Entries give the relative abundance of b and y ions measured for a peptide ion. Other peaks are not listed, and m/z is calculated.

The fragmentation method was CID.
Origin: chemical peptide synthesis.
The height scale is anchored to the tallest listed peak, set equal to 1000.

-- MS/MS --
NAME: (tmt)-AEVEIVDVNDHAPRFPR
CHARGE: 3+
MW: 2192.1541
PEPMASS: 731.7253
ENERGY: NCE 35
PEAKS
m/z=272.172 | i=69 | annotation=y2; m/z=301.207 | i=69 | annotation=b1; m/z=336.701 | i=69 | annotation=y5++; m/z=372.219 | i=69 | annotation=y6++; m/z=419.240 | i=103 | annotation=y3
m/z=430.250 | i=172 | annotation=b2; m/z=498.262 | i=69 | annotation=y8++; m/z=529.318 | i=138 | annotation=b3; m/z=575.341 | i=69 | annotation=y4; m/z=658.361 | i=379 | annotation=b4
m/z=672.394 | i=241 | annotation=y5; m/z=711.865 | i=586 | annotation=y12++; m/z=743.431 | i=103 | annotation=y6; m/z=761.391 | i=172 | annotation=b12++; m/z=768.408 | i=207 | annotation=y13++
m/z=771.445 | i=276 | annotation=b5; m/z=832.929 | i=103 | annotation=y14++; m/z=870.513 | i=207 | annotation=b6; m/z=880.490 | i=172 | annotation=y7; m/z=882.463 | i=241 | annotation=y15++
m/z=887.968 | i=103 | annotation=b14++; m/z=946.984 | i=172 | annotation=y16++; m/z=961.502 | i=138 | annotation=b15++; m/z=985.540 | i=1000 | annotation=b7; m/z=1010.029 | i=207 | annotation=b16++
m/z=1084.609 | i=103 | annotation=b8; m/z=1198.652 | i=34 | annotation=b9; m/z=1313.679 | i=724 | annotation=b10

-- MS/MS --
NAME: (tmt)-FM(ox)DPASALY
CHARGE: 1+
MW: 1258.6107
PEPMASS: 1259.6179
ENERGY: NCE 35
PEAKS
m/z=377.239 | i=40 | annotation=b1; m/z=524.274 | i=40 | annotation=b2; m/z=621.324 | i=80 | annotation=y6; m/z=639.301 | i=1000 | annotation=b3; m/z=736.354 | i=27 | annotation=b4
m/z=807.391 | i=93 | annotation=b5; m/z=883.387 | i=120 | annotation=y8; m/z=894.423 | i=133 | annotation=b6; m/z=965.460 | i=427 | annotation=b7; m/z=1078.544 | i=947 | annotation=b8

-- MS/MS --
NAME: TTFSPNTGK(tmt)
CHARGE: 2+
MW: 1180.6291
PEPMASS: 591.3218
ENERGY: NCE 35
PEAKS
m/z=203.103 | i=40 | annotation=b2; m/z=350.171 | i=40 | annotation=b3; m/z=373.224 | i=480 | annotation=y5++; m/z=376.276 | i=90 | annotation=y1; m/z=416.740 | i=220 | annotation=y6++
m/z=433.297 | i=260 | annotation=y2; m/z=437.203 | i=250 | annotation=b4; m/z=490.274 | i=410 | annotation=y7++; m/z=534.345 | i=140 | annotation=y3; m/z=540.798 | i=30 | annotation=y8++
m/z=648.388 | i=100 | annotation=y4; m/z=745.441 | i=1000 | annotation=y5; m/z=749.346 | i=40 | annotation=b7; m/z=806.368 | i=10 | annotation=b8; m/z=832.473 | i=280 | annotation=y6
m/z=979.541 | i=70 | annotation=y7

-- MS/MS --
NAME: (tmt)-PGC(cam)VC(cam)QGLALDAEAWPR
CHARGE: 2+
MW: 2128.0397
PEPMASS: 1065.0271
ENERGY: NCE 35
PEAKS
m/z=384.244 | i=20 | annotation=b2; m/z=458.251 | i=50 | annotation=y3; m/z=529.288 | i=350 | annotation=y4; m/z=544.275 | i=120 | annotation=b3; m/z=643.344 | i=130 | annotation=b4
m/z=658.331 | i=20 | annotation=y5; m/z=729.368 | i=1000 | annotation=y6; m/z=803.374 | i=80 | annotation=b5; m/z=844.395 | i=110 | annotation=y7; m/z=901.919 | i=10 | annotation=y16++
m/z=931.433 | i=160 | annotation=b6; m/z=957.479 | i=80 | annotation=y8; m/z=988.454 | i=140 | annotation=b7; m/z=1028.516 | i=130 | annotation=y9; m/z=1101.538 | i=160 | annotation=b8
m/z=1141.600 | i=30 | annotation=y10; m/z=1172.575 | i=170 | annotation=b9; m/z=1198.621 | i=140 | annotation=y11; m/z=1285.659 | i=130 | annotation=b10; m/z=1326.680 | i=50 | annotation=y12
m/z=1400.686 | i=890 | annotation=b11; m/z=1471.724 | i=50 | annotation=b12; m/z=1486.711 | i=160 | annotation=y13; m/z=1585.779 | i=70 | annotation=y14; m/z=1600.766 | i=190 | annotation=b13
m/z=1671.803 | i=100 | annotation=b14; m/z=1745.810 | i=20 | annotation=y15; m/z=1802.831 | i=30 | annotation=y16; m/z=1857.882 | i=70 | annotation=b15; m/z=1954.935 | i=30 | annotation=b16

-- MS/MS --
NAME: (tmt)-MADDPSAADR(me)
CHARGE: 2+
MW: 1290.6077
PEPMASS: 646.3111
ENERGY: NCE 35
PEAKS
m/z=189.135 | i=50 | annotation=y1; m/z=304.162 | i=30 | annotation=y2; m/z=361.211 | i=40 | annotation=b1; m/z=375.199 | i=30 | annotation=y3; m/z=430.691 | i=10 | annotation=y8++
m/z=432.248 | i=40 | annotation=b2; m/z=533.268 | i=20 | annotation=y5; m/z=547.275 | i=250 | annotation=b3; m/z=630.321 | i=1000 | annotation=y6; m/z=662.302 | i=900 | annotation=b4
m/z=745.348 | i=130 | annotation=y7; m/z=759.354 | i=10 | annotation=b5; m/z=860.374 | i=30 | annotation=y8; m/z=917.424 | i=20 | annotation=b7; m/z=931.412 | i=40 | annotation=y9
m/z=988.461 | i=30 | annotation=b8; m/z=1103.488 | i=190 | annotation=b9

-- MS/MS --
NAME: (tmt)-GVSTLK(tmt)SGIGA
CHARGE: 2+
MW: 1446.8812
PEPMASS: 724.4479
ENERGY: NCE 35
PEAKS
m/z=287.192 | i=61 | annotation=b1; m/z=386.260 | i=71 | annotation=b2; m/z=473.292 | i=224 | annotation=b3; m/z=522.845 | i=204 | annotation=b6++; m/z=531.821 | i=51 | annotation=y9++
m/z=566.361 | i=122 | annotation=b7++; m/z=574.340 | i=61 | annotation=b4; m/z=581.356 | i=10 | annotation=y10++; m/z=594.871 | i=500 | annotation=b8++; m/z=651.413 | i=1000 | annotation=b9++
m/z=679.924 | i=275 | annotation=b10++; m/z=687.424 | i=82 | annotation=b5; m/z=761.472 | i=102 | annotation=y6; m/z=874.556 | i=61 | annotation=y7; m/z=975.604 | i=61 | annotation=y8
m/z=1044.682 | i=61 | annotation=b6; m/z=1062.636 | i=153 | annotation=y9; m/z=1161.704 | i=71 | annotation=y10

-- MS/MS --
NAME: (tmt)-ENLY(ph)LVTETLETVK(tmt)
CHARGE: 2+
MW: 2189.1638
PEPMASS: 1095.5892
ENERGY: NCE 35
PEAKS
m/z=359.213 | i=70 | annotation=b1; m/z=376.276 | i=460 | annotation=y1; m/z=473.256 | i=130 | annotation=b2; m/z=475.344 | i=110 | annotation=y2; m/z=524.808 | i=20 | annotation=y7++
m/z=575.332 | i=40 | annotation=y8++; m/z=576.392 | i=170 | annotation=y3; m/z=586.340 | i=110 | annotation=b3; m/z=624.866 | i=50 | annotation=y9++; m/z=681.408 | i=20 | annotation=y10++
m/z=705.434 | i=130 | annotation=y4; m/z=802.923 | i=100 | annotation=y11++; m/z=818.518 | i=180 | annotation=y5; m/z=829.369 | i=220 | annotation=b4; m/z=859.465 | i=110 | annotation=y12++
m/z=916.486 | i=110 | annotation=y13++; m/z=919.566 | i=360 | annotation=y6; m/z=942.453 | i=380 | annotation=b5; m/z=1041.522 | i=1000 | annotation=b6; m/z=1048.609 | i=820 | annotation=y7
m/z=1142.570 | i=180 | annotation=b7; m/z=1149.656 | i=400 | annotation=y8; m/z=1248.725 | i=290 | annotation=y9; m/z=1271.612 | i=280 | annotation=b8; m/z=1361.809 | i=210 | annotation=y10
m/z=1372.660 | i=110 | annotation=b9; m/z=1485.744 | i=100 | annotation=b10; m/z=1604.839 | i=70 | annotation=y11; m/z=1614.786 | i=90 | annotation=b11; m/z=1715.834 | i=40 | annotation=b12
m/z=1717.923 | i=70 | annotation=y12; m/z=1814.903 | i=50 | annotation=b13; m/z=1831.966 | i=60 | annotation=y13

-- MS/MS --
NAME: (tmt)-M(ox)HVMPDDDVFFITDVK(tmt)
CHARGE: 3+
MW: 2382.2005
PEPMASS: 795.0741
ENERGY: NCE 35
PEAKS
m/z=372.690 | i=10 | annotation=b4++; m/z=376.276 | i=270 | annotation=y1; m/z=377.206 | i=70 | annotation=b1; m/z=475.344 | i=300 | annotation=y2; m/z=476.289 | i=100 | annotation=y6++
m/z=514.265 | i=10 | annotation=b2; m/z=536.244 | i=40 | annotation=b7++; m/z=549.823 | i=10 | annotation=y7++; m/z=590.371 | i=300 | annotation=y3; m/z=593.757 | i=270 | annotation=b8++
m/z=613.333 | i=30 | annotation=b3; m/z=643.291 | i=600 | annotation=b9++; m/z=656.871 | i=10 | annotation=y9++; m/z=691.419 | i=680 | annotation=y4; m/z=716.826 | i=1000 | annotation=b10++
m/z=744.373 | i=170 | annotation=b4; m/z=771.898 | i=10 | annotation=y11++; m/z=804.503 | i=200 | annotation=y5; m/z=820.424 | i=60 | annotation=y12++; m/z=846.902 | i=470 | annotation=b12++
m/z=897.426 | i=230 | annotation=b13++; m/z=951.571 | i=170 | annotation=y6; m/z=954.939 | i=580 | annotation=b14++; m/z=956.453 | i=430 | annotation=b6; m/z=1004.473 | i=350 | annotation=b15++
m/z=1071.480 | i=20 | annotation=b7; m/z=1098.640 | i=110 | annotation=y7; m/z=1186.507 | i=10 | annotation=b8; m/z=1197.708 | i=10 | annotation=y8; m/z=1285.575 | i=30 | annotation=b9
m/z=1432.644 | i=30 | annotation=b10

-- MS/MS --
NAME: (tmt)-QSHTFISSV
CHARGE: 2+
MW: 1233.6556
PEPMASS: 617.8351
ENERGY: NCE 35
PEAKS
m/z=205.118 | i=30 | annotation=y2; m/z=292.150 | i=80 | annotation=y3; m/z=342.187 | i=140 | annotation=b4++; m/z=358.229 | i=20 | annotation=b1; m/z=405.234 | i=60 | annotation=y4
m/z=415.722 | i=710 | annotation=b5++; m/z=445.261 | i=20 | annotation=b2; m/z=472.264 | i=1000 | annotation=b6++; m/z=515.780 | i=490 | annotation=b7++; m/z=552.303 | i=70 | annotation=y5
m/z=559.296 | i=310 | annotation=b8++; m/z=582.320 | i=170 | annotation=b3; m/z=653.350 | i=30 | annotation=y6; m/z=683.367 | i=170 | annotation=b4; m/z=830.436 | i=260 | annotation=b5
m/z=943.520 | i=200 | annotation=b6; m/z=1030.552 | i=20 | annotation=b7

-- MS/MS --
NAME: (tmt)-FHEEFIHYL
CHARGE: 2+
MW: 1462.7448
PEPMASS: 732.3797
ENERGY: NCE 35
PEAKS
m/z=273.158 | i=20 | annotation=y4++; m/z=295.165 | i=20 | annotation=y2; m/z=377.239 | i=10 | annotation=b1; m/z=386.695 | i=20 | annotation=b4++; m/z=432.224 | i=100 | annotation=y3
m/z=460.229 | i=90 | annotation=b5++; m/z=514.298 | i=20 | annotation=b2; m/z=516.771 | i=60 | annotation=b6++; m/z=545.308 | i=10 | annotation=y4; m/z=585.301 | i=1000 | annotation=b7++
m/z=643.340 | i=30 | annotation=b3; m/z=666.832 | i=600 | annotation=b8++; m/z=692.377 | i=20 | annotation=y5; m/z=772.383 | i=60 | annotation=b4; m/z=821.419 | i=10 | annotation=y6
m/z=919.451 | i=100 | annotation=b5; m/z=1032.535 | i=460 | annotation=b6; m/z=1169.594 | i=30 | annotation=b7

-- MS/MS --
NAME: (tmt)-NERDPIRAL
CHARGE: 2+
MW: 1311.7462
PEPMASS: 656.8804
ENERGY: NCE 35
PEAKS
m/z=344.213 | i=10 | annotation=b1; m/z=420.756 | i=20 | annotation=y7++; m/z=473.256 | i=50 | annotation=b2; m/z=555.815 | i=70 | annotation=b7++; m/z=569.377 | i=1000 | annotation=y5
m/z=591.333 | i=70 | annotation=b8++; m/z=629.357 | i=40 | annotation=b3; m/z=684.404 | i=40 | annotation=y6; m/z=744.384 | i=830 | annotation=b4; m/z=840.505 | i=30 | annotation=y7
m/z=841.437 | i=10 | annotation=b5